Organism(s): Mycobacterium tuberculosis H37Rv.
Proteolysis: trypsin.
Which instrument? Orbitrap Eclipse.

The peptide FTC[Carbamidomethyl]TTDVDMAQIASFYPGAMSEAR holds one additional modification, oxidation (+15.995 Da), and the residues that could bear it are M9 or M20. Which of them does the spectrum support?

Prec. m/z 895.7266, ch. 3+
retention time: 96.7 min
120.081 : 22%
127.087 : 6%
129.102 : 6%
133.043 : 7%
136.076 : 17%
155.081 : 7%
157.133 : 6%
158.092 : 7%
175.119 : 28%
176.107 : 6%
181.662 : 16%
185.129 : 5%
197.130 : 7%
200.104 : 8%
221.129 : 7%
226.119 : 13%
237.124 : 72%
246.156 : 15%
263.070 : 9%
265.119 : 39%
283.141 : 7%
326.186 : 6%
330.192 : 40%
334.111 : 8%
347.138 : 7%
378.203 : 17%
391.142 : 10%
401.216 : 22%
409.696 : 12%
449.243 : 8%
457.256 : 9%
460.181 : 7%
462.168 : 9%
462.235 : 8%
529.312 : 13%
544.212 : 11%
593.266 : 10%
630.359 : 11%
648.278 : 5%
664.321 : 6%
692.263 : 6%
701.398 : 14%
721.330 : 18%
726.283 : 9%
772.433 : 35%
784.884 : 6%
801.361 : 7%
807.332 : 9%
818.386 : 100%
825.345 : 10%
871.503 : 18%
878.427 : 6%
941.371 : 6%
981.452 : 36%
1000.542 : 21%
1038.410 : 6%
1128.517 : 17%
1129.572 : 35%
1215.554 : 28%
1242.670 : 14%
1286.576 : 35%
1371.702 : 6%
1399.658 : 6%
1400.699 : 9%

Looking at y8 at 818.386, y9 at 981.452 and y12 at 1286.576, the match is with M9, not with M20. It is on M9, making the peptide FTC[Carbamidomethyl]TTDVDM[Oxidation]AQIASFYPGAMSEAR.

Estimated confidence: 99%
Ion assignments: [(120.081, "imm F"), (127.087, "internal PG-CO"), (133.043, "imm C(cam)"), (136.076, "imm Y"), (155.081, "internal PG"), (157.133, "internal IA-CO"), (158.092, "y1-NH3"), (175.119, "y1"), (185.129, "internal IA"), (200.104, "internal AQ"), (221.129, "a2"), (226.119, "internal PGA"), (246.156, "y2"), (263.070, "internal DM[Oxidation]"), (347.138, "internal M[Oxidation]AQ"), (391.142, "b3-H2O"), (409.696, "y8²⁺"), (462.168, "internal DM[Oxidation]AQ"), (462.235, "y4"), (593.266, "y5"), (664.321, "y6"), (721.330, "y7"), (726.283, "b6"), (801.361, "y8-NH3"), (807.332, "b7-H2O"), (818.386, "y8"), (825.345, "b7"), (981.452, "y9"), (1128.517, "y10"), (1215.554, "y11"), (1286.576, "y12"), (1399.658, "y13")]